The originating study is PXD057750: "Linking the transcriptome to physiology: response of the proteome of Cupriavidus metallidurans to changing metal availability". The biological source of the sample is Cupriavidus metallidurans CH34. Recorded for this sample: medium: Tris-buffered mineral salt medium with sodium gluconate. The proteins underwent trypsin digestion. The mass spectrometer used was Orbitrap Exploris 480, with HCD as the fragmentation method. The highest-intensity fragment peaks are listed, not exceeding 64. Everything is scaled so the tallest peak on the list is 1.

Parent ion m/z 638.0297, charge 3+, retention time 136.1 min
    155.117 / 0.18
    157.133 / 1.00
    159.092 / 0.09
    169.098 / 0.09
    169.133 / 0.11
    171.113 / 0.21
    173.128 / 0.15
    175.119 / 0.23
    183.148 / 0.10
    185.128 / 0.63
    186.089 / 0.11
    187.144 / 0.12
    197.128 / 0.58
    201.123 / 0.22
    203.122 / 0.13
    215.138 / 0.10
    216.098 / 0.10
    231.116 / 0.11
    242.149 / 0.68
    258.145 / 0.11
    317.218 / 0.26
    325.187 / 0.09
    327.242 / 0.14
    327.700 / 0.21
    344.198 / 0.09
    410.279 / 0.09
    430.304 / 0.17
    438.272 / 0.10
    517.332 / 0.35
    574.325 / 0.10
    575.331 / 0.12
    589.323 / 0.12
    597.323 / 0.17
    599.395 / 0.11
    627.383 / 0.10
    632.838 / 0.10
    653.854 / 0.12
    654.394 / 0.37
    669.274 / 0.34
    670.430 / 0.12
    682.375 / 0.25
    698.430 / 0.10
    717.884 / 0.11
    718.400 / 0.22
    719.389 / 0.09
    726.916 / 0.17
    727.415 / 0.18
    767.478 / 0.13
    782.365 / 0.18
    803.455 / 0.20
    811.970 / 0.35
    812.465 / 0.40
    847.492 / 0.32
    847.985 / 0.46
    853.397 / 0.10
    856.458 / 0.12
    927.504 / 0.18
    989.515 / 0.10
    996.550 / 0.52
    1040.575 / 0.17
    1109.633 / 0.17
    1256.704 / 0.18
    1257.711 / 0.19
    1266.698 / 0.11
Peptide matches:
- IAGLLM[Carbamidomethyl]FINDIHSLGLK (tentative, 50%)
- [Carbamidomethyl]-IAGLLMFINDIHSLGLK (doubtful, 10%)
Measured neutral mass: 1911.067 Da
Peak assignments for the leading candidate: 157.133 (a2); 185.128 (b2); 242.149 (b3); 258.145 (internal SLG); 317.218 (y3); 327.700 (y6(2+)); 430.304 (y4); 517.332 (y5); 654.394 (y6); 767.478 (y7); 803.455 (b7); 996.550 (y9); 1109.633 (y10); 1256.704 (y11); 1257.711 (y11 isotope)